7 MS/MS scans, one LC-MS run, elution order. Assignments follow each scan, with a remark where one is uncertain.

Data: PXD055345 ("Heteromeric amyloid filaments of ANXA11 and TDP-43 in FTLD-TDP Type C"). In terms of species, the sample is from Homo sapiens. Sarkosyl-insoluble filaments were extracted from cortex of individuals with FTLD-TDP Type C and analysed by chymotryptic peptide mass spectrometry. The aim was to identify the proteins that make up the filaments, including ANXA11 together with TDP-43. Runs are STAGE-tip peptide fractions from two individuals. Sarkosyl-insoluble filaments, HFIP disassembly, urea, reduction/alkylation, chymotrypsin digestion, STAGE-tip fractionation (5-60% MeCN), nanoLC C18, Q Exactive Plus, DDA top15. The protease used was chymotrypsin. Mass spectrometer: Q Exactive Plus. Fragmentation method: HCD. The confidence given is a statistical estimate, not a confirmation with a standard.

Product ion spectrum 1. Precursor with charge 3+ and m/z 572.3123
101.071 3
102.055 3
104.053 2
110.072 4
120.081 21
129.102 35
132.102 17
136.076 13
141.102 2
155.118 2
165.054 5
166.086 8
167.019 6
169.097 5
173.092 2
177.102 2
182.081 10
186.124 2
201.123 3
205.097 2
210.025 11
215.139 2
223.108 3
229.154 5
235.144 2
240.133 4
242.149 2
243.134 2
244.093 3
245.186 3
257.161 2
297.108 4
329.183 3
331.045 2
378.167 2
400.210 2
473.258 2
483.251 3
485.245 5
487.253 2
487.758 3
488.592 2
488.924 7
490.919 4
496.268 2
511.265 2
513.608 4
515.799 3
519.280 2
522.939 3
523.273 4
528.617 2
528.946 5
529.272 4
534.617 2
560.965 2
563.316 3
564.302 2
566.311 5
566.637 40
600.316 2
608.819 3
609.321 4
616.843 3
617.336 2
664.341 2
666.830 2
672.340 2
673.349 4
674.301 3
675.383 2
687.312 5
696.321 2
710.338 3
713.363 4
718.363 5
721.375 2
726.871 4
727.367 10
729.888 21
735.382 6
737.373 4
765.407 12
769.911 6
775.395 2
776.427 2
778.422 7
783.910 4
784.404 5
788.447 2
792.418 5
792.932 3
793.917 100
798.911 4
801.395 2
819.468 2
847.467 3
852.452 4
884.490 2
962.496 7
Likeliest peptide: KGAPERILDRC(cam)SSIL
Estimated probability: 0.80
Next best: KGAPERVLERC(cam)SSIL, probability 0.20
The evidence is split between these peptides.
Fragment annotation under the best match: 132.102 [y1] | 245.186 [y2] | 735.382 [y6] | 616.843 [y10^2+] | 729.888 [y12^2+] | 765.407 [y13^2+] | 793.917 [y14^2+] | 186.124 [b2] | 257.161 [b3] | 483.251 [b5] | 792.418 [b14^2+] | 721.375 [y12-NH3^2+] | 169.097 [b2-NH3] | 240.133 [b3-NH3] | 120.081 [b3-H2O^2+] | 726.871 [b13-H2O^2+] | 727.367 [b13-NH3^2+] | 783.910 [b14-NH3^2+] | 566.311 [p-H2O^3+] | 566.637 [p-NH3^3+] | 201.123 [SI internal] | 102.055 [imm E]

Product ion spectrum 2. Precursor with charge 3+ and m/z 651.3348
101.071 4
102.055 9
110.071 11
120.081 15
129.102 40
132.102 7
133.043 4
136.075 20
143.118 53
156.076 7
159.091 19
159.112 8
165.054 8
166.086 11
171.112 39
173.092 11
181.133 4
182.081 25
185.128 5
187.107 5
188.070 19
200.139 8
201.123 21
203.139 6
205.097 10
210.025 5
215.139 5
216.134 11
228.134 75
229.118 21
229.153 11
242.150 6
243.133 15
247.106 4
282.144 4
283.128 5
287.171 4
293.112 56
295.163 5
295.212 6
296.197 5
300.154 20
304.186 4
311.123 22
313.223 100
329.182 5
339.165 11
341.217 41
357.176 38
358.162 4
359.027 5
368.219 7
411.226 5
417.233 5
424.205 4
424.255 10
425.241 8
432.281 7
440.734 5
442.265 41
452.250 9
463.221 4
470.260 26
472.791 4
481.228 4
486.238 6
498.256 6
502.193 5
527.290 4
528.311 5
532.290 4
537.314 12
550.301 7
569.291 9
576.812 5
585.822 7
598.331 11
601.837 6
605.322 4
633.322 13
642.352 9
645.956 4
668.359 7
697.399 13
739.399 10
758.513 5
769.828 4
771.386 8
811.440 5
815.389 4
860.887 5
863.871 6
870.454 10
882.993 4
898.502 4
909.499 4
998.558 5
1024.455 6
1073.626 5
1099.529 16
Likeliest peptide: GRVDVAVNC(cam)AGIAVASKTY isolated at M+1
Estimated probability: 0.90
Formula: C83H139N25O27S
Fragment annotation: 182.081 [y1] | 283.128 [y2] | 411.226 [y3] | 498.256 [y4] | 569.291 [y5] | 668.359 [y6] | 739.399 [y7] | 909.499 [y9] | 527.290 [b5] | 598.331 [b6] | 697.399 [b7] | 811.440 [b8] | 486.238 [b9^2+] | 1099.529 [b11] | 481.228 [y4-NH3] | 633.322 [b13-H2O^2+] | 133.043 [imm C(cam)] | 136.075 [imm Y]

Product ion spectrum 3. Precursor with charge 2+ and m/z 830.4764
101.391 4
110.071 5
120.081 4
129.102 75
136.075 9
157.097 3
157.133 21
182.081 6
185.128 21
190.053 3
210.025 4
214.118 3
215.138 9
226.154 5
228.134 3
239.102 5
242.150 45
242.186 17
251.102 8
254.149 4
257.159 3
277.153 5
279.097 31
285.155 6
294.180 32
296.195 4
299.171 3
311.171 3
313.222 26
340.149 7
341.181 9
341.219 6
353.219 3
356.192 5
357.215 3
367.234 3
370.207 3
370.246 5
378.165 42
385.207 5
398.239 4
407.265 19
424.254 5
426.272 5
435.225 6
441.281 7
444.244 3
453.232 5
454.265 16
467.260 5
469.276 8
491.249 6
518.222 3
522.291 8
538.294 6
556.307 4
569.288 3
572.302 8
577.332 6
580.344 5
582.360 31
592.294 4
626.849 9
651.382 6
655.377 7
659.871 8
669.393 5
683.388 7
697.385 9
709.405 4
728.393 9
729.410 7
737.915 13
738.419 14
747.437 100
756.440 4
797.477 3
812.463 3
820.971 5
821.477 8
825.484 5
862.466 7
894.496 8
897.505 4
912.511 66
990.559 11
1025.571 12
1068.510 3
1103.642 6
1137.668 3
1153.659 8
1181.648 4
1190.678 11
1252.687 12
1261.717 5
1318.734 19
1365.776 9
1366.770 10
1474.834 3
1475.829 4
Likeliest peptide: ALGVGASIKDPKDLKF isolated at M+1
Estimated probability: 0.99
Formula: C76H127N19O22
Fragment annotation: 294.180 [y2] | 407.265 [y3] | 522.291 [y4] | 747.437 [y6] | 862.466 [y7] | 990.559 [y8] | 1103.642 [y9] | 1190.678 [y10] | 1261.717 [y11] | 1318.734 [y12] | 659.871 [y12^2+] | 709.405 [y13^2+] | 1474.834 [y14] | 737.915 [y14^2+] | 185.128 [b2] | 242.150 [b3] | 341.219 [b4] | 398.239 [b5] | 469.276 [b6] | 556.307 [b7] | 669.393 [b8] | 912.511 [b10] | 1137.668 [b12] | 1252.687 [b13] | 626.849 [b13^2+] | 1365.776 [b14] | 683.388 [b14^2+] | 277.153 [y2-NH3] | 729.410 [y14-NH3^2+] | 538.294 [b7-H2O] | 651.382 [b8-H2O] | 894.496 [b10-H2O] | 157.133 [a2] | 313.222 [a4] | 370.246 [a5] | 441.281 [a6] | 820.971 [p-H2O^2+] | 129.102 [GV-CO internal] | 157.097 [GV internal] | 214.118 [GVG internal] | 226.154 [PK internal] | 228.134 [VGA internal] | 242.186 [IK internal] | 285.155 [GVGA internal] | 341.181 [KDP internal] | 357.215 [IKD internal] | 444.244 [SIKD internal] | 454.265 [IKDP internal] | 582.360 [PKDLK internal] | 120.081 [imm F] | 738.419 [y14^2+ isotope] | 821.477 [p-H2O^2+ isotope] | 1366.770 [b14 isotope] | 1475.829 [y14 isotope]

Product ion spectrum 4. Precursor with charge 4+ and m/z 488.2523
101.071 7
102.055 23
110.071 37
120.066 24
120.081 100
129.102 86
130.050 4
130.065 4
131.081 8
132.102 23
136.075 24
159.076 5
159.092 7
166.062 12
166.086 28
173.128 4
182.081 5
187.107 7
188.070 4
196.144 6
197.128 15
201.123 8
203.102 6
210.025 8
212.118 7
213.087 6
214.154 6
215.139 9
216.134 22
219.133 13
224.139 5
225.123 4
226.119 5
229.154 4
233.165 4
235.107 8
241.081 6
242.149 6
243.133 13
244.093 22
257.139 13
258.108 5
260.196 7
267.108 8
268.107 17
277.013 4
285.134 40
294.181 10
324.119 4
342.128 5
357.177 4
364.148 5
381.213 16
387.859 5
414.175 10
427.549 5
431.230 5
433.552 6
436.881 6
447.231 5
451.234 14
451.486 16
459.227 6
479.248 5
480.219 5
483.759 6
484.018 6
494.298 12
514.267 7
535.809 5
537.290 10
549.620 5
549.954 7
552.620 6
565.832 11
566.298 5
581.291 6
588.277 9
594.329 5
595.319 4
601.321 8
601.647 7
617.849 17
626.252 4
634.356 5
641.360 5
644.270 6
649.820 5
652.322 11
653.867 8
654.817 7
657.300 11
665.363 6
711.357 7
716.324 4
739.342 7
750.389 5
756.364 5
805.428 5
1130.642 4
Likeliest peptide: FHETEAPRPKDFLSKF isolated at M+1
Estimated probability: 0.99
Formula: C91H133N23O25
Fragment annotation: 166.086 [y1] | 294.181 [y2] | 381.213 [y3] | 494.298 [y4] | 641.360 [y5] | 617.849 [y10^2+] | 601.321 [y15^3+] | 451.234 [y15^4+] | 285.134 [b2] | 414.175 [b3] | 644.270 [b5] | 654.817 [b11^2+] | 436.881 [b11^3+] | 626.252 [b5-H2O] | 257.139 [a2] | 102.055 [imm E] | 110.071 [imm H] | 120.081 [imm F] | 451.486 [y15^4+ isotope]

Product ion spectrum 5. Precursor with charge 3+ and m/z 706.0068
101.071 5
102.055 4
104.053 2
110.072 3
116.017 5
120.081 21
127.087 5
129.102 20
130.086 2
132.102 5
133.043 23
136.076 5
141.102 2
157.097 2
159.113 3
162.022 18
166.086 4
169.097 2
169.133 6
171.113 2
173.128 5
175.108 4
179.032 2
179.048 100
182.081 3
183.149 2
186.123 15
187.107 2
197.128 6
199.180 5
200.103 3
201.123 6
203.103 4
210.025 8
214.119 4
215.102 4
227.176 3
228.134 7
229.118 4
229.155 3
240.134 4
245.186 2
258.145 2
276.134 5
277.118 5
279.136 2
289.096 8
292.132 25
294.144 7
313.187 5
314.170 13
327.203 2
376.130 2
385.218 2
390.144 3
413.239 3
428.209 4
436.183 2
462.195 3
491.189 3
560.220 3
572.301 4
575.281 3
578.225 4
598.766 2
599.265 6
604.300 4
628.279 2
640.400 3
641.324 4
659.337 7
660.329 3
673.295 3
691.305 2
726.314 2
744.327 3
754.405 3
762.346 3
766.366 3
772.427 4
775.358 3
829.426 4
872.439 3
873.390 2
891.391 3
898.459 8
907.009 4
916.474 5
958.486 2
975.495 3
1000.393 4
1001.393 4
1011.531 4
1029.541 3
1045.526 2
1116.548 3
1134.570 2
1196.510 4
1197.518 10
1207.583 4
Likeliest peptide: TTC(cam)QSIAFPSKTSASIGSLC(cam)
Estimated probability: 0.90
Formula: C88H146N24O32S2; Mass error: +0.4 ppm
Fragment annotation: 179.048 [y1] | 292.132 [y2] | 436.183 [y4] | 1207.583 [y12] | 604.300 [y12^2+] | 203.103 [b2] | 491.189 [b4] | 578.225 [b5] | 691.305 [b6] | 762.346 [b7] | 560.220 [b5-H2O] | 673.295 [b6-H2O] | 744.327 [b7-H2O] | 891.391 [b8-H2O] | 775.358 [b15-H2O^2+] | 175.108 [a2] | 240.134 [SIG-H2O internal] | 258.145 [SIG internal] | 313.187 [PSK internal] | 376.130 [C(cam)QS internal] | 390.144 [TC(cam)Q internal] | 572.301 [PSKTSA internal] | 101.071 [imm Q] | 120.081 [imm F] | 133.043 [imm C(cam)]

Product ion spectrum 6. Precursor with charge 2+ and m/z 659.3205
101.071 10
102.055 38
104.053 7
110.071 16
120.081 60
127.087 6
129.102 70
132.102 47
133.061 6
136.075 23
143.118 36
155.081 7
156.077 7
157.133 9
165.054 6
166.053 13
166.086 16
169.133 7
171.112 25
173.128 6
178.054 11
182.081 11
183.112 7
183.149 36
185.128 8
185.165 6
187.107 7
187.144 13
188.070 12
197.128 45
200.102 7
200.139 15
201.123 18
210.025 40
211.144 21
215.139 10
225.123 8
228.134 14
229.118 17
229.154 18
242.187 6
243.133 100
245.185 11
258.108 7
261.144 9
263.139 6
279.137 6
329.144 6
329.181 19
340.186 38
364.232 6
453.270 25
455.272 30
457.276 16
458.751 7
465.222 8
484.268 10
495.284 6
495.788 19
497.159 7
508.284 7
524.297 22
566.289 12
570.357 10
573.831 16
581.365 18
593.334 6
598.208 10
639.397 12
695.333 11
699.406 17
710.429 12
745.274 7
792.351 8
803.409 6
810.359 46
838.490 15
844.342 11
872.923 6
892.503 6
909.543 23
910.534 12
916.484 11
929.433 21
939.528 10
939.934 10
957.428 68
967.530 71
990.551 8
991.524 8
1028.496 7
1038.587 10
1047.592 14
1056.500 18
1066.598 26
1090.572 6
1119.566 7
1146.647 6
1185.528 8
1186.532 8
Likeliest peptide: VITHDEDFVEL isolated at M+1
Estimated probability: 0.98
Formula: C59H89N13O21
Fragment annotation: 132.102 [y1] | 261.144 [y2] | 566.289 [b5] | 695.333 [b6] | 810.359 [b7] | 957.428 [b8] | 1056.500 [b9] | 1185.528 [b10] | 243.133 [y2-H2O] | 792.351 [b7-H2O] | 185.165 [a2] | 929.433 [a8] | 1028.496 [a9] | 497.159 [HDED internal] | 102.055 [imm E] | 110.071 [imm H] | 120.081 [imm F] | 1186.532 [b10 isotope]

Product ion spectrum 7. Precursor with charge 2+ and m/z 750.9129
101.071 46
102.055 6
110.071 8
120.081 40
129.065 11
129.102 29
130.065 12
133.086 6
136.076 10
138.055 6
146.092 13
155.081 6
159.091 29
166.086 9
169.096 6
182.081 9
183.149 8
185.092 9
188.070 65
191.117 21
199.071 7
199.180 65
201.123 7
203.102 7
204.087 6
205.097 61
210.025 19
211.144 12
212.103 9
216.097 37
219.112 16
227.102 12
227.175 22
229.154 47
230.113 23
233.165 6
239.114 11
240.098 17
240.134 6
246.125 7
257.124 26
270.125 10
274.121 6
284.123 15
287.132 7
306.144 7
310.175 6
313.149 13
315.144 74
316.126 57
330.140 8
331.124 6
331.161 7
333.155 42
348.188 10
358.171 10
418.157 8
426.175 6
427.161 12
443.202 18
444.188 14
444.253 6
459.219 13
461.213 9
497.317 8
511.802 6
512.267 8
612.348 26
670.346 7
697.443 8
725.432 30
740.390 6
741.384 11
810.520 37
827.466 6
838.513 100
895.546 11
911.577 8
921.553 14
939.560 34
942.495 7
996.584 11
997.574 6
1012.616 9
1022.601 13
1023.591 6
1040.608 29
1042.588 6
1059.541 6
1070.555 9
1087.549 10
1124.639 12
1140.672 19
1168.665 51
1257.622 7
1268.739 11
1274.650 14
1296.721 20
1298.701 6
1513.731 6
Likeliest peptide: LINN(deam)RLITTQQW
Estimated probability: 0.60
Next best: LIN(deam)NRLITTQQW, probability 0.40
Localization is not certain.
Fragment annotation under the best match: 205.097 [y1] | 333.155 [y2] | 461.213 [y3] | 1274.650 [y10] | 227.175 [b2] | 612.348 [b5] | 725.432 [b6] | 838.513 [b7] | 939.560 [b8] | 1040.608 [b9] | 1168.665 [b10] | 1296.721 [b11] | 315.144 [y2-H2O] | 316.126 [y2-NH3] | 443.202 [y3-H2O] | 444.188 [y3-NH3] | 1257.622 [y10-NH3] | 921.553 [b8-H2O] | 1022.601 [b9-H2O] | 511.802 [b9-H2O^2+] | 199.180 [a2] | 810.520 [a7] | 1012.616 [a9] | 1140.672 [a10] | 313.149 [TTQ-H2O internal] | 331.161 [TTQ internal] | 358.171 [TQQ internal] | 459.219 [TTQQ internal] | 101.071 [imm Q] | 159.091 [imm W]